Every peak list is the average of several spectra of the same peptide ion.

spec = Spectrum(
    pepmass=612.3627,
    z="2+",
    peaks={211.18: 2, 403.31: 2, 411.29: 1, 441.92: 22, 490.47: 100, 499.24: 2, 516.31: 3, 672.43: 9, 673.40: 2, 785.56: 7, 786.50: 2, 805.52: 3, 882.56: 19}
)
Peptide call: LMPPLGVLLDR - firm
Modified residues: none
Share of listed intensity explained: 97%
Stretches of unproven order: L1-M2, G6-V7, L9-R11
Matched peaks: 490.47 is y9^2, 441.92 is y8^2, 882.56 is y8, 672.43 is y6, 785.56 is y7, 516.31 is y4, 499.24 is y4-17, 673.40 is y6 isotope, 786.50 is y7 isotope, 403.31 is y3, 411.29 is a4

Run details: organism=Escherichia coli. Fragmented by HCD. Fragment masses are of low resolution, good to about 0.5 m/z.